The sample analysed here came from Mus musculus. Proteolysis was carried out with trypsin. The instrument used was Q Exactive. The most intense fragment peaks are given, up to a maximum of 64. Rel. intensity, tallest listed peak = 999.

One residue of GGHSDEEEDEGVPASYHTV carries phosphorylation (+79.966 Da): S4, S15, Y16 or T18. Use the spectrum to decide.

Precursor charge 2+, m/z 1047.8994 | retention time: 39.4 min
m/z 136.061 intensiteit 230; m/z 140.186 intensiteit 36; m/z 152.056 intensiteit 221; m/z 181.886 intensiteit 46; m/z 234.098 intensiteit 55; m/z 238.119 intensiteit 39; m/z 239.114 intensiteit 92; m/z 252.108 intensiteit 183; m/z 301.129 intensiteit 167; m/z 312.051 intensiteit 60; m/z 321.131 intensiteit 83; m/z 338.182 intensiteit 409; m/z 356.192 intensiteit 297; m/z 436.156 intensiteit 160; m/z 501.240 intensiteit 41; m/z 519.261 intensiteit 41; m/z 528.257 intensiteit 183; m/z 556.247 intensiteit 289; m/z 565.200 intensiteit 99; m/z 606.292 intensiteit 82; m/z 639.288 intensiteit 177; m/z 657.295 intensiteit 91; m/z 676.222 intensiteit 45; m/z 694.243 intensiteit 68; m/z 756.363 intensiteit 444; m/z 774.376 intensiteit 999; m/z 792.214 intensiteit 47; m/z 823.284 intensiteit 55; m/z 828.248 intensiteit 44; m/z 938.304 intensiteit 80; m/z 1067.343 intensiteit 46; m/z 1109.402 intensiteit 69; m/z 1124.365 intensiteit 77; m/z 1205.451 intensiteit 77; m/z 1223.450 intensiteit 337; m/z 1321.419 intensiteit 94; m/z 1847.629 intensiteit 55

The signal assigned to y5 at 606.292, y7 at 774.376 and b12 at 1321.419 is compatible with S4 and not with S15. Evidence: y5 at 606.292, y7 at 774.376 and b12 at 1321.419. Fits S4. Does not fit Y16. The ions y3 at 356.192, y7 at 774.376 and b12 at 1321.419 fit S4 and not T18. The modification sits at S4, so the peptide is GGHS(ph)DEEEDEGVPASYHTV.

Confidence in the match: very high
Annotation:
774.376 y7
756.363 y7-H2O
338.182 y3-H2O
1223.450 b12-H3PO4
356.192 y3
556.247 int. PASYH
252.108 b3
301.129 int. YH
436.156 b5-H3PO4
565.200 b6-H3PO4
1321.419 b12
239.114 int. HT
657.295 int. PASYHT
321.131 b4-H3PO4
606.292 y5
938.304 b9-H3PO4
1124.365 b11-H3PO4
694.243 b7-H3PO4
823.284 b8-H3PO4
234.098 b3-H2O
792.214 b7
1067.343 b10-H3PO4
501.240 y4-H2O